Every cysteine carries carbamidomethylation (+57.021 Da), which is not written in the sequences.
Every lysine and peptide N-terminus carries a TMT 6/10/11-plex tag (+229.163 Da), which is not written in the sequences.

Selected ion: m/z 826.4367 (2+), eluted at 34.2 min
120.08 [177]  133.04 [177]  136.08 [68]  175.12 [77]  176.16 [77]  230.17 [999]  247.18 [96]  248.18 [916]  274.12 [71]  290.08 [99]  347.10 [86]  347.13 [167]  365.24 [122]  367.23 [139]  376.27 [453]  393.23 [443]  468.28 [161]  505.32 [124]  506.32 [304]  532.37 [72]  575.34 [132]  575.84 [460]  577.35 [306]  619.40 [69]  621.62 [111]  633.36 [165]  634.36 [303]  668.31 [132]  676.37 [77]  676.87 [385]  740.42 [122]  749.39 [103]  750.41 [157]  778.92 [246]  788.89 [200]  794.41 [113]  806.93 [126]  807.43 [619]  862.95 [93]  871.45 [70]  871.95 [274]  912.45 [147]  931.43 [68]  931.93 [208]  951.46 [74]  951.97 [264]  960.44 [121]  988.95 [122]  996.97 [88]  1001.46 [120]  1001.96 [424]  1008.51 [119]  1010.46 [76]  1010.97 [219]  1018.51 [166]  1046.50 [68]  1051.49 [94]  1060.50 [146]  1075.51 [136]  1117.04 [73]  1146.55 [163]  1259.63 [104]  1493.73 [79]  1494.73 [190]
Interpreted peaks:
136.08	Y immonium
230.17	intact tag
365.24	a1
376.27	y1
393.23	b1
505.32	y2
506.32	b2
577.35	b3
634.36	y3
740.42	b4
749.39	y4
912.45	y5
1018.51	b6
1075.51	y6
1146.55	y7
1259.63	y8
Best hit: YLAYYDEEK (very high)
Modified residues: only the fixed ones | Molecular formula: C72[13C]8H116N12[15N]2O23 | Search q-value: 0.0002 | Measured neutral mass: 1650.859 Da | Residues the ladder does not order: none

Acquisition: Organism(s): Oceanidesulfovibrio marinus. Sample conditions: run type: fraction series; strain: CS1; material: cells. Proteins were proteolysed with trypsin. Data were collected with HCD fragmentation on Q Exactive Plus.